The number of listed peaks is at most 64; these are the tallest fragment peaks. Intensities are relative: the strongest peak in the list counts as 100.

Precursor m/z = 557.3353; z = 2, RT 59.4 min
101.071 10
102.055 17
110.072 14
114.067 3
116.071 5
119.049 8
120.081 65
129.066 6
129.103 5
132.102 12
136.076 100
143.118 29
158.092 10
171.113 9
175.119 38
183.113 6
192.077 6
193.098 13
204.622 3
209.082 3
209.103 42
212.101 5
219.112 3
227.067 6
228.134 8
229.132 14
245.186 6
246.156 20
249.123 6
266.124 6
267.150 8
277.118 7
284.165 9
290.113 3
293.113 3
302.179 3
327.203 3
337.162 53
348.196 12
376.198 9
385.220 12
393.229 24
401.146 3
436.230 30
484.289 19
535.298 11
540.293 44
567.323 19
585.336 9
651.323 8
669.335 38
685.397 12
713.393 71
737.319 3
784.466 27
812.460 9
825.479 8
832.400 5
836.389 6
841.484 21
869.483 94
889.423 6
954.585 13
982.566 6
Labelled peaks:
ion	m/z
imm(Q)	101.071
imm(E)	102.055
y1	132.102
y2	245.186
b5-H2O++	284.165
b6-H2O++	348.196
b3	385.220
b4	484.289
b5-H2O	567.323
b5	585.336
a6	685.397
b6	713.393
a7	784.466
b7	812.460
a8	841.484
b8	869.483
b9	982.566
What it could be:
1. RVEVTQVGIL, 0.99
Mods: none | Precursor mass error: +0.6 ppm | Explained intensity: 34% | Backbone bonds with an ion: 7 of 9 | Organism: Phaeodactylum tricornutum | Precursor neutral mass: 1112.656 Da
Likely co-fragmented peptide: AHQVVEDGYEFFAR (3+, m/z 556.60): y1 175.119, b2 209.103, y2 246.156, b3 337.162, b4 436.230, b5 535.298, y4 540.293, y5 669.335, y6 832.400, b8 836.389, y7 889.423

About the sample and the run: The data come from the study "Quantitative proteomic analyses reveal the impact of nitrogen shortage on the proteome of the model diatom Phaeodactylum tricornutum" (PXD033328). Sample origin: Phaeodactylum tricornutum. Conditions of this sample: strain: Pt1 CCMP2561; material: cells; time: 7 days. Cleaved with trypsin. Setup: Q Exactive HF, HCD.